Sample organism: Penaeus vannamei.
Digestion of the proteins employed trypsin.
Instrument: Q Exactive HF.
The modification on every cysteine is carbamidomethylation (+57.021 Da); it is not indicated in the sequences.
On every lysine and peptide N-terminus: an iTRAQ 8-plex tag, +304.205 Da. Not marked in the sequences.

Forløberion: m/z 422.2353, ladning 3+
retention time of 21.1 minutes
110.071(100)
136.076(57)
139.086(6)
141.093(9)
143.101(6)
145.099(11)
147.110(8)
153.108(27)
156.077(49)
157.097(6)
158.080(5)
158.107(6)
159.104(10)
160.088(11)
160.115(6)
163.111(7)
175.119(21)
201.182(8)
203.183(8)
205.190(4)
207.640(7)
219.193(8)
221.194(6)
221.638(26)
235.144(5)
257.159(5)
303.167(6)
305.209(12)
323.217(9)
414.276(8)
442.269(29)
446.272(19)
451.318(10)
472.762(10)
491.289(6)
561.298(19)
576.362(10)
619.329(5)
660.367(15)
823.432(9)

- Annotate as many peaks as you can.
  110.071: imm. H
136.076: imm. Y
175.119: y1+
221.638: b1++
257.159: y2-NH3+
303.167: b2++
414.276: a1+
442.269: b1+
446.272: y4+
561.298: y5+
660.367: y6+
823.432: y7+

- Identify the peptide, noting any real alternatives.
    HYVDTAVR [confident, 99%]

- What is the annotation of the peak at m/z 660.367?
  The ion at m/z 660.367 is y6+, corresponding to the last 6 residues (VDTAVR), charge 1+.

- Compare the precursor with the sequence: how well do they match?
  Compared with the calculated m/z (422.2366), the error amounts to -3.0 ppm.